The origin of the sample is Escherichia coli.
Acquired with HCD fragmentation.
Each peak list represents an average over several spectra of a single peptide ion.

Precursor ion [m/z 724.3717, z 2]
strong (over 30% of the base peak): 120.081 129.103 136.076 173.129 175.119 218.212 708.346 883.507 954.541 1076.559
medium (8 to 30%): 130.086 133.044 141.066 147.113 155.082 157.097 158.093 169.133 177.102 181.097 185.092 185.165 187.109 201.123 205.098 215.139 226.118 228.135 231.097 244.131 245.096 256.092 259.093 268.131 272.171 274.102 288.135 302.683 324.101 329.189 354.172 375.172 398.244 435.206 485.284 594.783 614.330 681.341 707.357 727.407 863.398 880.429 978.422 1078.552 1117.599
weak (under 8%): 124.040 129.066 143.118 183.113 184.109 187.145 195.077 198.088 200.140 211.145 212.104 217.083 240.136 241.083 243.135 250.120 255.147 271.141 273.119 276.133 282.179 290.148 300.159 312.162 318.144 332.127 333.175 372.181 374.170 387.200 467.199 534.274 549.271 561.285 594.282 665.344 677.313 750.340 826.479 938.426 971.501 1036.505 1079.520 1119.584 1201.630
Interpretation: GTNVPVTGGMYVPR (confidence 90%)
Molecular formula: C63H102N18O19S
Theoretical neutral mass: 1446.7289 Da
Peaks accounted for:
y1	175.119
y2	272.171
y5	665.344
y8	880.429
y10	1076.559
b3	273.119
y1-NH3	158.093
y2-NH3	255.147
y8-NH3	863.398
b2-H2O	141.066
b3-NH3	256.092
b4-H2O	354.172
Y immonium	136.076